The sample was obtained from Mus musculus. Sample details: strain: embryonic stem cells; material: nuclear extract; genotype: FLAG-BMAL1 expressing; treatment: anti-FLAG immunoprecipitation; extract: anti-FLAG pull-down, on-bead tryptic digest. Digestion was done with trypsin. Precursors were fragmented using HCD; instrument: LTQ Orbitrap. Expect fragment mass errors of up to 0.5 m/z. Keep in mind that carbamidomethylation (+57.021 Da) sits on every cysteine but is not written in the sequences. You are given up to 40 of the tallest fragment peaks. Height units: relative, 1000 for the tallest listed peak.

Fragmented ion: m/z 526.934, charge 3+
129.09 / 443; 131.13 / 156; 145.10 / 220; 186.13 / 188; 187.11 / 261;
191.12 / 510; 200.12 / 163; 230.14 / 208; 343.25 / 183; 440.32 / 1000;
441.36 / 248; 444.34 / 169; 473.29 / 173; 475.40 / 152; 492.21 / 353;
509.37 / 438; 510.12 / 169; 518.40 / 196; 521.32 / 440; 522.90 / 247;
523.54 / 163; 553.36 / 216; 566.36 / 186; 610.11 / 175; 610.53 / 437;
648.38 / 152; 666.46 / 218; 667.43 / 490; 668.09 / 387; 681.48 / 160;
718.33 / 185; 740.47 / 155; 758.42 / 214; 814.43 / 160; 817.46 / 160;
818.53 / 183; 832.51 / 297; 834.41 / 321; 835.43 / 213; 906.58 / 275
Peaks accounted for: y3 = 343.25; y4 = 440.32; y5 = 553.36; y6 = 681.48; y7 = 818.53; y9^2 = 522.90; y10^2 = 566.36; y12^2 = 667.43; y13^2 = 718.33; b2 = 145.10; y11^2 or b12-H2O^2 = 610.11; parent-H2O^3 = 521.32; y4 iso1 = 441.36
Sequence: SGTDSSPEHKIPAPR - 99%
Modified residues: none
Molecular formula: C66H107N21O24
Calculated mass: 1577.7798 Da
From protein: Serine/arginine repetitive matrix protein 2 (Srrm2, Q8BTI8)
Residues: 1572-1586
Species: Mus musculus
Residues the ladder does not order: S1-G2, D4-S5, P7-E8, A13-R15